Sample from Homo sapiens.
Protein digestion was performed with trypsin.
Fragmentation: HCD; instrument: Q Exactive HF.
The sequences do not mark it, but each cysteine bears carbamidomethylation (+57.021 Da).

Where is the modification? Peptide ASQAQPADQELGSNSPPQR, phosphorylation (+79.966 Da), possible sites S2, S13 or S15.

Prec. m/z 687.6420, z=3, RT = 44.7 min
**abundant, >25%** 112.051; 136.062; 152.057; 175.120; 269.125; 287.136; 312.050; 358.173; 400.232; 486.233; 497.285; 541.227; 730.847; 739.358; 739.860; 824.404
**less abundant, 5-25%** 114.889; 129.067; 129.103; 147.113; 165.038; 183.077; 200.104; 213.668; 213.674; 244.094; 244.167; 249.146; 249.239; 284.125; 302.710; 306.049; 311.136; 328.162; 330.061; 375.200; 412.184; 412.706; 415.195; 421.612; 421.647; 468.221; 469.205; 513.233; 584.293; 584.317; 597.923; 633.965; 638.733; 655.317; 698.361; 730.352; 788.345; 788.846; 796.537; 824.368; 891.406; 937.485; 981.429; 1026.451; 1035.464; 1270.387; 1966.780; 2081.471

S13, not S15, is consistent with y_5 at 584.317 and y_6 at 698.361. What is seen for b_3 at 287.136, b_4 at 358.173 and b_5 at 486.233 fits S13 and does not fit S2. The modification is located at S13, i.e. ASQAQPADQELGS[Phospho]NSPPQR.

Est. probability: 99%
Marked peaks: y_1 175.12; int. QA 200.10; int. DQ 244.09; y_4²⁺ 249.15; b_3-H2O 269.13; int. PAD 284.13; b_3 287.14; int. QAQ 328.16; b_4 358.17; y_3 400.23; int. QPAD 412.18; y_8-H3PO4²⁺ 412.71; int. SQAQ 415.20; b_5-H2O 468.22; b_5-NH3 469.21; b_5 486.23; y_4 497.29; int. PADQE 541.23; y_5 584.32; y_12-H3PO4²⁺ 655.32; y_6 698.36; y_14-H3PO4²⁺ 739.36; y_14-H3PO4²⁺ 13C 739.86; y_14²⁺ 788.35; y_14²⁺ 13C 788.85; y_8-H3PO4 824.40; y_9-H3PO4 937.49; b_10 1026.45; y_9 1035.46